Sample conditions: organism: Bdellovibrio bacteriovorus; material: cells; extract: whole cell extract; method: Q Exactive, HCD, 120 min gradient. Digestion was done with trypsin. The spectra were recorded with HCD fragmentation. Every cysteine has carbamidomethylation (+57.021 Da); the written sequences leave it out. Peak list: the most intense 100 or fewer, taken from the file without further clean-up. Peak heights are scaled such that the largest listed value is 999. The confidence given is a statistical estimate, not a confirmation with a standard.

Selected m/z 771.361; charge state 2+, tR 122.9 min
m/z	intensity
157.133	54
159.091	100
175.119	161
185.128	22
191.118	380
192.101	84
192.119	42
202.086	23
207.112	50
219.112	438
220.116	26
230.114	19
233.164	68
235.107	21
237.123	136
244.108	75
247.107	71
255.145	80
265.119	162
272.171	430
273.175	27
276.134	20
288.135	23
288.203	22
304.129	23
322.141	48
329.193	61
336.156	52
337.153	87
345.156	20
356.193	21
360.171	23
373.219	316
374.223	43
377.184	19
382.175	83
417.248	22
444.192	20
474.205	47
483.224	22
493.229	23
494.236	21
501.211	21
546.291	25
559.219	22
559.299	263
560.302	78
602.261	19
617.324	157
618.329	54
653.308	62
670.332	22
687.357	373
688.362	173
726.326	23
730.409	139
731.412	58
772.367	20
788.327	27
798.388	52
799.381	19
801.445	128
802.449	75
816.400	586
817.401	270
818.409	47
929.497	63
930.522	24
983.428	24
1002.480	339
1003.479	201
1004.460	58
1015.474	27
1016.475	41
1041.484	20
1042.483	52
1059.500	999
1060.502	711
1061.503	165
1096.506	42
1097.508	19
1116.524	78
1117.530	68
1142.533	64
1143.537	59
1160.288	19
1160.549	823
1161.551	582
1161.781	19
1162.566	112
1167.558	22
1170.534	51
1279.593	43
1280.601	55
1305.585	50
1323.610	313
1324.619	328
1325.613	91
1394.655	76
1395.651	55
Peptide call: FAYTGWEQWTPR [secure]
Modifications: none
Backbone bonds with an ion: 11 of 11
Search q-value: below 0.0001
Source protein: Porin (B9G79_16030, A0A1Z3NC01)
Species: Bdellovibrio bacteriovorus
Neutral mass: 1540.707 Da
Residues whose order the peaks leave open: none
Marked peaks: 159.091: Imm-W; 175.119: y(1)+; 191.118: a(2)+; 192.119: a(2)+ iso1; 207.112: AY-CO internal; 219.112: b(2)+; 220.116: b(2)+ iso1; 235.107: AY internal; 237.123: YT-CO internal; 244.108: GW internal; 247.107: YT-H2O internal; 255.145: y(2)-NH3+; 265.119: YT internal; 272.171: y(2)+; 273.175: y(2)+ iso1; 288.135: WT internal; 304.129: YTG-H2O internal; 322.141: YTG internal; 336.156: AYT internal; 345.156: TGW internal; 356.193: y(3)-NH3+; 373.219: y(3)+; 374.223: y(3)+ iso1; 382.175: b(3)+; 483.224: b(4)+; 493.229: y(7)-NH3++; 501.211: GWEQ internal; 559.299: y(4)+; 560.302: y(4)+ iso1; 653.308: y(10)-H2O++; 670.332: y(5)-NH3+; 687.357: y(5)+; 688.362: y(5)+ iso1; 726.326: b(6)+; 798.388: y(6)-H2O+; 816.400: y(6)+; 817.401: y(6)+ iso1; 818.409: y(6)+ iso2; 983.428: b(8)+; 1002.480: y(7)+; 1003.479: y(7)+ iso1; 1041.484: y(8)-H2O+; 1042.483: y(8)-NH3+; 1059.500: y(8)+; 1060.502: y(8)+ iso1; 1061.503: y(8)+ iso2; 1142.533: y(9)-H2O+; 1143.537: y(9)-H2O+ iso1; 1160.549: y(9)+; 1161.551: y(9)+ iso1; 1323.610: y(10)+; 1324.619: y(10)+ iso1; 1325.613: y(10)+ iso2; 1394.655: y(11)+; 1395.651: y(11)+ iso1